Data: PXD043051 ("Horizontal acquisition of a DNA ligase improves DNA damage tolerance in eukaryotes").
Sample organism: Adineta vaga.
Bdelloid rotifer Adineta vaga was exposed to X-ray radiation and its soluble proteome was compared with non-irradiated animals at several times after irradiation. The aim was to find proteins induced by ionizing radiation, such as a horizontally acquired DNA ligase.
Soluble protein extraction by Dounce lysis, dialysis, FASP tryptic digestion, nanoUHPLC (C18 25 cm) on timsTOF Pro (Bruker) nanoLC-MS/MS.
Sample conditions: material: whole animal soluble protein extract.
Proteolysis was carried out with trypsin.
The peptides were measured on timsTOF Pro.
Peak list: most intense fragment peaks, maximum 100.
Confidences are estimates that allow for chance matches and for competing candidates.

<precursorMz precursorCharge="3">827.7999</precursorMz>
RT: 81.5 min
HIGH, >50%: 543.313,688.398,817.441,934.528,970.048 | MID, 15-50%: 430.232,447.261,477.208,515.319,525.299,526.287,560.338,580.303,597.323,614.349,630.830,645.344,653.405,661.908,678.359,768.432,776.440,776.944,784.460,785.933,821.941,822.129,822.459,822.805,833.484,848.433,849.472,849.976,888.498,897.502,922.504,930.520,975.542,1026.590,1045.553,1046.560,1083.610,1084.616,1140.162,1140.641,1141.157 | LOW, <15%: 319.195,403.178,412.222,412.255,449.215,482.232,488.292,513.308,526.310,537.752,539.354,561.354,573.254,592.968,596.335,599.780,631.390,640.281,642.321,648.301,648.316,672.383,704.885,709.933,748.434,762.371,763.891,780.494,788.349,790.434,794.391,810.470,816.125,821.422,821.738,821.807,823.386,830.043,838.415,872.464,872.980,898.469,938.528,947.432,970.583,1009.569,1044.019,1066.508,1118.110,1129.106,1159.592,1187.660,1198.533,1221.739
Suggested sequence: TTLNIAGIKPLVTNDLEGALQATK
Chance of being right: 99%
PTMs: none; Formula: C109H189N29O36; Theoretical neutral mass: 2480.3850 Da; Mass error: -2.9 ppm; Bonds covered: 16 of 23; Measured neutral mass: 2480.378 Da
What each peak is:
ion	m/z
y3	319.195
b4-18	412.222
int(LNIA)	412.255
b4	430.232
y4	447.261
a5	515.319
b5-18	525.299
b5-17	526.287
b5	543.313
y5	560.338
y11^2	580.303
b6-18	596.335
b6-17	597.323
b6	614.349
y12^2	630.830
y6	631.390
b13-17^2	653.405
b13^2	661.908
y7	688.398
b14-18^2	709.933
b15^2	776.440
b15^2 iso1	776.944
b8	784.460
y8	817.441
precursor-18^3	821.807
precursor-17^3	822.129
precursor-17^3 iso1	822.459
y16^2	849.472
b17-18^2	888.498
b17^2	897.502
y9	930.520
y18^2	934.528
y19^2	970.048
b20-17^2	1009.569
y20^2	1026.590
y10	1045.553
y10 iso1	1046.560
y21^2	1083.610
y22^2	1140.162
y11	1159.592
b12	1221.739